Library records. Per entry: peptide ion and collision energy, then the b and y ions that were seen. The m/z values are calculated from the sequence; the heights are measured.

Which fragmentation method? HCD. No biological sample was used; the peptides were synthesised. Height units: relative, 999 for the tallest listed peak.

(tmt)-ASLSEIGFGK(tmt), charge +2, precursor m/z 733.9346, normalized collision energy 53
1) 887.504,"20" (b7)
2) 830.482,"20" (b6)
3) 750.471,"20" (y5)
4) 717.398,"200" (b5)
5) 637.387,"90" (y4)
6) 588.355,"350" (b4)
7) 580.366,"60" (y3)
8) 501.323,"340" (b3)
9) 433.297,"180" (y2)
10) 388.239,"999" (b2)
11) 376.276,"130" (y1)
12) 301.207,"949" (b1)

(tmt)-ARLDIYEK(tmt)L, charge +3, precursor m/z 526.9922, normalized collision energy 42
1) 1122.661,"20" (y7)
2) 1090.609,"60" (b7)
3) 1009.577,"20" (y6)
4) 961.567,"20" (b6)
5) 894.550,"130" (y5)
6) 798.503,"30" (b5)
7) 781.466,"330" (y4)
8) 685.419,"140" (b4)
9) 618.402,"210" (y3)
10) 570.393,"20" (b3)
11) 545.808,"100" (b7^2+)
12) 489.360,"210" (y2)
13) 481.287,"50" (b6^2+)
14) 457.308,"30" (b2)
15) 399.755,"40" (b5^2+)
16) 391.237,"20" (y4^2+)
17) 343.213,"999" (b4^2+)
18) 301.207,"30" (b1)
19) 245.184,"20" (y2^2+)
20) 229.158,"140" (b2^2+)
21) 132.102,"30" (y1)

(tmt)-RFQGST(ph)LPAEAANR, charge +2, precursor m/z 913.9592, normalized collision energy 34
1) 1196.603,"40" (b8)
2) 841.453,"999" (y8)
3) 805.452,"40" (b5)
4) 728.369,"480" (y7)
5) 718.420,"50" (b4)
6) 661.398,"90" (b3)
7) 560.279,"30" (y5)
8) 533.340,"50" (b2)
9) 431.236,"440" (y4)
10) 386.271,"270" (b1)
11) 360.199,"30" (y3)
12) 289.162,"40" (y2)
13) 175.119,"370" (y1)

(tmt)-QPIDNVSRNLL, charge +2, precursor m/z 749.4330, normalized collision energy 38
1) 1140.637,"739" (y10)
2) 1043.584,"30" (y9)
3) 983.536,"40" (b7)
4) 930.500,"100" (y8)
5) 896.504,"100" (b6)
6) 815.473,"519" (y7)
7) 797.435,"180" (b5)
8) 701.430,"40" (y6)
9) 683.886,"70" (b10^2+)
10) 683.393,"290" (b4)
11) 627.344,"110" (b9^2+)
12) 602.362,"60" (y5)
13) 570.822,"70" (y10^2+)
14) 570.322,"140" (b8^2+)
15) 568.366,"70" (b3)
16) 515.330,"40" (y4)
17) 455.282,"40" (b2)
18) 359.229,"100" (y3)
19) 358.229,"999" (b1)
20) 245.186,"20" (y2)
21) 132.102,"20" (y1)

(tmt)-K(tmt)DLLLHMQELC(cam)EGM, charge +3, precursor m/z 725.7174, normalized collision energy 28
1) 1013.547,"160" (b13^2+)
2) 985.036,"240" (b12^2+)
3) 920.515,"340" (b11^2+)
4) 840.500,"999" (b10^2+)
5) 783.958,"829" (b9^2+)
6) 719.436,"400" (b8^2+)
7) 655.407,"250" (b7^2+)
8) 609.237,"50" (y5)
9) 589.887,"410" (b6^2+)
10) 521.357,"210" (b5^2+)
11) 496.153,"240" (y4)
12) 464.815,"70" (b4^2+)
13) 351.731,"140" (b2^2+)
14) 336.122,"50" (y3)
15) 207.080,"150" (y2)
16) 150.058,"190" (y1)

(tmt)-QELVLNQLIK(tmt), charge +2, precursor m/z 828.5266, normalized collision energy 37
1) 1298.824,"110" (y9)
2) 1280.778,"120" (b9)
3) 1169.782,"110" (y8)
4) 1167.693,"190" (b8)
5) 1056.698,"170" (y7)
6) 1054.609,"310" (b7)
7) 957.629,"370" (y6)
8) 926.551,"270" (b6)
9) 844.545,"340" (y5)
10) 812.508,"430" (b5)
11) 730.502,"180" (y4)
12) 699.424,"949" (b4)
13) 602.444,"300" (y3)
14) 600.355,"979" (b3)
15) 489.360,"480" (y2)
16) 487.271,"919" (b2)
17) 376.276,"999" (y1)
18) 358.229,"480" (b1)

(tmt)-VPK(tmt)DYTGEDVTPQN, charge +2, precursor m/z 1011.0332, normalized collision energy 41
1) 1463.778,"100" (b9)
2) 1348.751,"10" (b8)
3) 1219.709,"10" (b7)
4) 1162.687,"10" (b6)
5) 1061.640,"20" (b5)
6) 898.576,"150" (b4)
7) 832.451,"30" (b11^2+)
8) 783.549,"40" (b3)
9) 781.927,"70" (b10^2+)
10) 732.393,"999" (b9^2+)
11) 674.879,"90" (b8^2+)
12) 610.358,"30" (b7^2+)
13) 459.220,"40" (y4)
14) 426.291,"10" (b2)
15) 358.172,"509" (y3)
16) 329.239,"559" (b1)
17) 261.119,"170" (y2)
18) 133.061,"20" (y1)